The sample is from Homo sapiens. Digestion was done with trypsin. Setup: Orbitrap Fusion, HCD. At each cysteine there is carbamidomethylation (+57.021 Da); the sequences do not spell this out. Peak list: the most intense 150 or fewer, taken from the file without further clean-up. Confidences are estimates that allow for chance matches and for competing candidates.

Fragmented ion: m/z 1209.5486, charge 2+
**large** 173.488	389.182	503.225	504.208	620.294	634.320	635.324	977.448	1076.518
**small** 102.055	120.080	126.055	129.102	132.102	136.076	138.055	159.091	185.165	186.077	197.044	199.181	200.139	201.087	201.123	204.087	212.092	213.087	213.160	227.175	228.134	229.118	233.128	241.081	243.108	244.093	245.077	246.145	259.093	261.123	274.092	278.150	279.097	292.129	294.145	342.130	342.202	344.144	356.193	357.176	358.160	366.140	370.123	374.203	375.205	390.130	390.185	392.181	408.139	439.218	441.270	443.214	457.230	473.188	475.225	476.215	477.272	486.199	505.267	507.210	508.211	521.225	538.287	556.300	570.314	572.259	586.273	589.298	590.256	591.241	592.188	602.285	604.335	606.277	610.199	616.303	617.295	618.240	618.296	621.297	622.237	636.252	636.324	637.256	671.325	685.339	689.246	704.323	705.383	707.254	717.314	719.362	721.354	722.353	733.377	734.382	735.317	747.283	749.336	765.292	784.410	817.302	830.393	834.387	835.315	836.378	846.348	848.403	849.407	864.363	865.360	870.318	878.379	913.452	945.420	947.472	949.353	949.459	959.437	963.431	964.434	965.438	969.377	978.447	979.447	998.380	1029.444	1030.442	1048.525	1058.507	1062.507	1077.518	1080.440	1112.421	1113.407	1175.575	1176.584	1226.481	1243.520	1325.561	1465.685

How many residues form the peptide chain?
Length: 20 residues.

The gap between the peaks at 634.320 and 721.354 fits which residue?
Observed 87.034, residue mass 87.032, matched to serine (S).

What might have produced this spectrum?
  LVEYDIDEVVYDEDSPYQNI [high, 99%]

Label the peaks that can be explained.
102.06 [Imm-E] | 132.10 [y1] | 136.08 [Imm-Y] | 185.17 [a2] | 213.16 [b2] | 228.13 [y2-H2O] | 229.12 [y2-NH3] | 246.15 [y2] | 342.20 [b3] | 344.14 [internal-DID] | 356.19 [y3-H2O] | 357.18 [y3-NH3] | 358.16 [internal-IDE] | 374.20 [y3] | 375.21 [y3 isotope] | 389.18 [internal-PYQ] | 390.13 [internal-EYD-H2O] | 390.19 [internal-PYQ isotope] | 392.18 [internal-VEY] | 408.14 [internal-EYD] | 443.21 [internal-DEVV] | 457.23 [internal-IDEV] | 473.19 [internal-DIDE] | 476.22 [internal-SPYQ] | 477.27 [a4] | 503.23 [internal-PYQN] | 505.27 [b4] | 507.21 [internal-VEYD] | 508.21 [internal-VEYD isotope] | 521.23 [internal-EYDI] | 602.29 [b5-H2O] | 617.30 [y5-NH3] | 618.30 [y5-NH3 isotope] | 620.29 [b5] | 621.30 [b5 isotope] | 634.32 [y5] | 635.32 [y5 isotope] | 636.32 [y5 2nd isotope] | 704.32 [y6-NH3] | 705.38 [a6] | 721.35 [y6] | 722.35 [y6 isotope] | 733.38 [b6] | 734.38 [b6 isotope] | 830.39 [b7-H2O] | 836.38 [y7] | 848.40 [b7] | 849.41 [b7 isotope] | 959.44 [b8-H2O] | 977.45 [b8] | 978.45 [b8 isotope] | 979.45 [b8 2nd isotope] | 1048.53 [a9] | 1058.51 [b9-H2O] | 1076.52 [b9] | 1077.52 [b9 isotope] | 1080.44 [y9] | 1175.58 [b10] | 1176.58 [b10 isotope] | 1226.48 [y10-NH3] | 1243.52 [y10] | 1325.56 [y11-NH3]

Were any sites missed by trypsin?
Zero missed sites.

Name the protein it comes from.
Spermine synthase (SMS, P52788), residues 131 to 150.

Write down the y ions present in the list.
y1, y2, y3, y5, y6, y7, y9 and y10.